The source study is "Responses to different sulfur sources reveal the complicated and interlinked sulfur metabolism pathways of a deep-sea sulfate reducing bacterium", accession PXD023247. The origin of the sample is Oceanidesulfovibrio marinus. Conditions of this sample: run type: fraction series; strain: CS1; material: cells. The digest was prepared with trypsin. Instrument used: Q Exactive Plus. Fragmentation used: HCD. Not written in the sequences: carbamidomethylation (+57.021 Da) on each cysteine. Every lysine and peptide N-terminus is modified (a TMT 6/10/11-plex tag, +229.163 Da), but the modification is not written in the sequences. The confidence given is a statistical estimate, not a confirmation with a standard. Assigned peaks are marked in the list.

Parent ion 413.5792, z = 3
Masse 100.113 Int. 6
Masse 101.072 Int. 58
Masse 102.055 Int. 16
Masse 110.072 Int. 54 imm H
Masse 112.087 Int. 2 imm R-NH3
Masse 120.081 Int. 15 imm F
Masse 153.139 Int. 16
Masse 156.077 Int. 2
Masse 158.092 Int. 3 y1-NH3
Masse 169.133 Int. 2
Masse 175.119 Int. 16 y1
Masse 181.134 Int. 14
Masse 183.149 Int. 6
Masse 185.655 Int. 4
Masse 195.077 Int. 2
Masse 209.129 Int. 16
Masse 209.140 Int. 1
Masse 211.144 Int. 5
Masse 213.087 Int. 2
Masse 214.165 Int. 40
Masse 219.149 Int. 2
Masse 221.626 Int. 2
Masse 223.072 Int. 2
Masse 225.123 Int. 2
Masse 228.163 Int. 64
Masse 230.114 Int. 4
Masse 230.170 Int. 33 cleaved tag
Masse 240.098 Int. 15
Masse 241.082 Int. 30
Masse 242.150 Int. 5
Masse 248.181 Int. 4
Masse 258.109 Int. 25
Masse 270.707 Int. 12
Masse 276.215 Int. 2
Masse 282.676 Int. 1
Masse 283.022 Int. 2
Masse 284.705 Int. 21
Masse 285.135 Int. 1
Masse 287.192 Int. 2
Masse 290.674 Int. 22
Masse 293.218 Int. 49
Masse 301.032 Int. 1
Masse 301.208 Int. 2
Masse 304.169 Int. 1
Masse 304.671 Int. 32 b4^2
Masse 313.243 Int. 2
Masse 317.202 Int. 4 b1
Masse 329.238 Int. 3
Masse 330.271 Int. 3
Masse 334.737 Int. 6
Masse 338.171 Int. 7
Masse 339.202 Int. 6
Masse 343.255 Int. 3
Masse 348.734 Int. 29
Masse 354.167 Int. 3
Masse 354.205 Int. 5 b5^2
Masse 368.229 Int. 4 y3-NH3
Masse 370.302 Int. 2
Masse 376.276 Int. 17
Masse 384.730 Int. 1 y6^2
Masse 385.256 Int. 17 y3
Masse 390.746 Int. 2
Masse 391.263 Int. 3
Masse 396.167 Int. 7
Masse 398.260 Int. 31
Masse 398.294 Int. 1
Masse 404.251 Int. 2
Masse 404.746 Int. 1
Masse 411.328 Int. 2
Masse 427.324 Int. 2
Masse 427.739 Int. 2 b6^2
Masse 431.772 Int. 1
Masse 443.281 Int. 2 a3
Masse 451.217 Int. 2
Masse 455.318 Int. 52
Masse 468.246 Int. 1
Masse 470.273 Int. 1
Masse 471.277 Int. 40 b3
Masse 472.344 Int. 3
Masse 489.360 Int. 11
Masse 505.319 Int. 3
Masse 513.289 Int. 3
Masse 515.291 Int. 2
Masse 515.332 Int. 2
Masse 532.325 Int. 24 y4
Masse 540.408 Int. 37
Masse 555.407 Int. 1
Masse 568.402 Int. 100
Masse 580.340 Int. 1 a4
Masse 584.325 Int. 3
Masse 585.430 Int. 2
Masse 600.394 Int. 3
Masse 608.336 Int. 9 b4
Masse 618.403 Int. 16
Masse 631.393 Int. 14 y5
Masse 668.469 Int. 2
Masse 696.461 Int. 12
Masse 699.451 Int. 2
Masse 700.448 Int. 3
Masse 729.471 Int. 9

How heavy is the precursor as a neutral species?
Mass (neutral) 1237.716 Da, computed as (m/z − 1.00728) × 3.

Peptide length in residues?
Its length is 9 residues.

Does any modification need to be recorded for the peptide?
Negative.

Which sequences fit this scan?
{"SPGHVFPLR": "99%"}

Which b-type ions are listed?
b1, b3, b4, b5 and b6.